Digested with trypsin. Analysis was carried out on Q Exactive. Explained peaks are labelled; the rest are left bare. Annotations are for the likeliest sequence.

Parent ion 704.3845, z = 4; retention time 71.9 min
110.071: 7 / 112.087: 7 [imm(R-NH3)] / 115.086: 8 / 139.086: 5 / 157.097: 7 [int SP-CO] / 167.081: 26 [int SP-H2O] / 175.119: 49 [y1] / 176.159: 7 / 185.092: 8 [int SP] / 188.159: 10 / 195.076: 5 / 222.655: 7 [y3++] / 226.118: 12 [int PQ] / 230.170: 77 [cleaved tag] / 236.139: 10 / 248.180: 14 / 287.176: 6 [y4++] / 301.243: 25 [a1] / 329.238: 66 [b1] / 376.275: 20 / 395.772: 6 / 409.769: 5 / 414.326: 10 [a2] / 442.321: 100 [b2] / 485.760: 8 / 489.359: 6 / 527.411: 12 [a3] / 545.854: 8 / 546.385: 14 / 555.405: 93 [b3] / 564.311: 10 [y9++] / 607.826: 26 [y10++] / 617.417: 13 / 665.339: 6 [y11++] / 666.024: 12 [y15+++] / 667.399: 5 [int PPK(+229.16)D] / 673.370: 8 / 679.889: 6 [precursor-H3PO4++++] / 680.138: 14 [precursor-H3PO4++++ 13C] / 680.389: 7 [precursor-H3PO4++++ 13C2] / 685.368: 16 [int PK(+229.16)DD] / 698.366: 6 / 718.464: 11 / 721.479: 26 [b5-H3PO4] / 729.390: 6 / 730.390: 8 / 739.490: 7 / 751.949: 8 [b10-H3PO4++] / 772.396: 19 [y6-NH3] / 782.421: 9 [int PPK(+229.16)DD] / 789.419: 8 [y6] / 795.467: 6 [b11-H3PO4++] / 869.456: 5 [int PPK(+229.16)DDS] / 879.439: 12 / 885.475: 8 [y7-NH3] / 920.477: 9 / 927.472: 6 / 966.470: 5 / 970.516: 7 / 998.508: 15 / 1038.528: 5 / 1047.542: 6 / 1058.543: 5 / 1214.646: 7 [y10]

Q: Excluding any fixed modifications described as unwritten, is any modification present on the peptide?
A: Yes. Modification(s): a TMT 6/10/11-plex tag on the N-terminus, phosphorylation on S5 and a TMT 6/10/11-plex tag on K8.

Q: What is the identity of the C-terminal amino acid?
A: R, arginine.

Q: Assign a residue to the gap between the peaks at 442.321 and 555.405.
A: Gap of 113.084 observed, consistent with residue mass 113.084 for leucine or isoleucine (L/I).

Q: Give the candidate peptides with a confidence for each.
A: (+229.16)-VIIPS(+79.97)PPK(+229.16)DDSPQLSEELRR
Confidence: very strong, 99%

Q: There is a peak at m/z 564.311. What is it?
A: m/z 564.311 is identified as y9++, representing the last 9 residues (PQLSEELRR), charge 2+.

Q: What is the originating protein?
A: Zinc finger protein 462 (ZNF462, Q96JM2), residues 1743 to 1762.

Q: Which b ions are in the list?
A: b1, b2 and b3.